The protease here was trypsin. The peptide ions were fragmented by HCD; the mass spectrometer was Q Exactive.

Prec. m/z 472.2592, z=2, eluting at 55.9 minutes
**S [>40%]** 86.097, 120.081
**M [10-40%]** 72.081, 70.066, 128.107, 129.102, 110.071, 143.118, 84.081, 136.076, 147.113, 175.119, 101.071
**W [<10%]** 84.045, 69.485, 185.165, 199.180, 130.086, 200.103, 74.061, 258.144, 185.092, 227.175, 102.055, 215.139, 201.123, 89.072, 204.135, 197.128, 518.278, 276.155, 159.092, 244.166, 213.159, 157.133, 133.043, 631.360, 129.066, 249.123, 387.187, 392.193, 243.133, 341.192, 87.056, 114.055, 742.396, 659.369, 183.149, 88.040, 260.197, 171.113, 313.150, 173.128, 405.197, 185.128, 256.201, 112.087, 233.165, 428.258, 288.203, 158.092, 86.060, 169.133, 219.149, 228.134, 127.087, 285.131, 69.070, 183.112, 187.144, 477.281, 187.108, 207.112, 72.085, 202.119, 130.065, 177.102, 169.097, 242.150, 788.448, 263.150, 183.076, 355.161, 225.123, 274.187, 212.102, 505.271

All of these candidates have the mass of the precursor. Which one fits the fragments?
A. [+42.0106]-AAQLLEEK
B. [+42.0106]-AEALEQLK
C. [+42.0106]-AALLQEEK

Answer: A ([+42.0106]-AAQLLEEK).

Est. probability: 99%
Identified fragments:
E-H2O immonium: 84.045
K-NH3 immonium: 84.081
a1: 86.060
L/I immonium: 86.097
Q immonium: 101.071
E immonium: 102.055
b1: 114.055
y1-H2O: 129.102
y1-NH3: 130.086
y1: 147.113
b2: 185.092
y2-H2O: 258.144
y2: 276.155
b3: 313.150
y3-H2O: 387.187
y3: 405.197
y4: 518.278
y5: 631.360
y6-NH3: 742.396